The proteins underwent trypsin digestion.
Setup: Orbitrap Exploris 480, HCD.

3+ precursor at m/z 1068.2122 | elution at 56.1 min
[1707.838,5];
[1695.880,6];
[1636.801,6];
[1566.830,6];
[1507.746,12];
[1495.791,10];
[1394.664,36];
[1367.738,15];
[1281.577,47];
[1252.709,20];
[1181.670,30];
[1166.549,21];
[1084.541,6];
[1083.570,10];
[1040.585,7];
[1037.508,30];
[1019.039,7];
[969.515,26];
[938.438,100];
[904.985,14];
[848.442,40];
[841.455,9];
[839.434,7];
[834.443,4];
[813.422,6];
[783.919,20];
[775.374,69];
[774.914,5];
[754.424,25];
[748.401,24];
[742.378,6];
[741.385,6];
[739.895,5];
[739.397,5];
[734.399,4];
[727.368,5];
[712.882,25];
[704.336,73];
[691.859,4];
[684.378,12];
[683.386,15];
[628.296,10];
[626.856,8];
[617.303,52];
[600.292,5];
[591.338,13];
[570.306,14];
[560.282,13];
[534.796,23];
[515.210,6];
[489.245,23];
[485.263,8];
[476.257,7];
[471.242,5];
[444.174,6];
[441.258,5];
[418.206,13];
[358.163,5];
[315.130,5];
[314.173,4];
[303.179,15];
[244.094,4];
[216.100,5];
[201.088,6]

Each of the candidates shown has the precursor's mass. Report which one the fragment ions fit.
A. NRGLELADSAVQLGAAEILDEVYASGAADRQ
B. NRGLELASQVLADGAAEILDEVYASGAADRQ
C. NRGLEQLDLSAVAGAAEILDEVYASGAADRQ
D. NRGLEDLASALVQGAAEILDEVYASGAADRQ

Candidate B. b and y ions matched to peaks: 31 for A, 38 for B, 29 for C and 29 for D.

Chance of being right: 0.99
Interpreted peaks: 938.438 -> y9, 704.336 -> y7, 775.374 -> y8, 617.303 -> y6, 1281.577 -> y12, 848.442 -> b17^2, 1394.664 -> y13, 1181.670 -> b11, 1037.508 -> y10, 969.515 -> b9, 754.424 -> b7, 712.882 -> b14^2, 748.401 -> b15^2, 534.796 -> b10^2, 489.245 -> y4, 1166.549 -> y11, 783.919 -> b16^2, 1252.709 -> b12, 1367.738 -> b13, 303.179 -> y2, 683.386 -> b6, 570.306 -> b5, 904.985 -> b18^2, 418.206 -> y3, 591.338 -> b11^2, 560.282 -> y5, 1507.746 -> y14, 1495.791 -> b15, 1083.570 -> b21^2, 841.455 -> b8, 485.263 -> b9^2, 626.856 -> b12^2, 1019.039 -> b20^2, 839.434 -> b17-18^2, 476.257 -> b9-18^2, 1695.880 -> b17, 201.088 -> internal-AE, 1636.801 -> y15, 1566.830 -> b16, 441.258 -> b4, 1707.838 -> y16, 315.130 -> internal-ADGA, 358.163 -> internal-LDE, 739.895 -> b15-18^2 iso1, 216.100 -> internal-SQ, 774.914 -> b16-18^2, 739.397 -> b15-18^2, 244.094 -> internal-ADG, 314.173 -> internal-ELA